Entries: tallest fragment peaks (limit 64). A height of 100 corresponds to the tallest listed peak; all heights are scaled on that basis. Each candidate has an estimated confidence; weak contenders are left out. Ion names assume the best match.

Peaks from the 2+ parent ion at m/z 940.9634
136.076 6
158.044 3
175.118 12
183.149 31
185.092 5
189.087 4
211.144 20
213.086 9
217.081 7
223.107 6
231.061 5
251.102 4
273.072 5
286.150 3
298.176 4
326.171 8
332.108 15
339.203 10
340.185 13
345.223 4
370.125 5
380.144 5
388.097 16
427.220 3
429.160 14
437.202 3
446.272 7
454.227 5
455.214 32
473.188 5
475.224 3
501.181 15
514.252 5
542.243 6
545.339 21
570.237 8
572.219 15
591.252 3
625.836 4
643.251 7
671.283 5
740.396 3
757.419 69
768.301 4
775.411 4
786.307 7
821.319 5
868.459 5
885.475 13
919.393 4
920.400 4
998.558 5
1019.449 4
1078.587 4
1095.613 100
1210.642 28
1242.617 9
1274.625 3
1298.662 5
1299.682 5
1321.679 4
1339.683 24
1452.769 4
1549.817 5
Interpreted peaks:
y1+ +R	175.12
y3+ +GI	345.22
y4+ +T	446.27
y5+ +V	545.34
y7+ +PD	757.42
y8+ +Q	885.48
y9+ +L	998.56
y10+ +P	1095.61
y11+ +D	1210.64
y12+ +E	1339.68
y13+ +I	1452.77
y14+ +P	1549.82
y14++	775.41
b2+ +SE	217.08
b3+ +D	332.11
b4+ +P	429.16
b5+ +I	542.24
b6+ +E	671.28
b7+ +D	786.31
y7-NH3+	740.40
y10-NH3+	1078.59
y12-H2O+	1321.68
b7-H2O+	768.30
a2+	189.09
a5+	514.25
int(PI-CO)	183.15
int(DP-CO)	185.09
int(PI)	211.14
int(DP)	213.09
int(DPI)	326.17
int(PLQ)	339.20
int(PIE)	340.19
int(DPLQ)	454.23
int(EDPI)	455.21
Likeliest peptide: SEDPIEDPLQPDVTGIR
ID confidence: 99%
Lower-ranked matches: none in contention
Theoretical neutral mass: 1879.9163 Da | Error: -2.2 ppm | Share of listed intensity explained: 75% | Bonds covered: 13 of 16 | From protein: Coagulation factor V (F5, P12259) | Precursor neutral mass: 1879.912 Da | Order taken from the database: S1-E2, P11-D12, G15-I16

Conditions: Derived from Homo sapiens. The sample: clinical group: rheumatoid arthritis; material: CD14+ monocytes; treatment: tocilizumab; time: 4 months; method: LC-MS/MS Q Exactive. Fragmentation = HCD.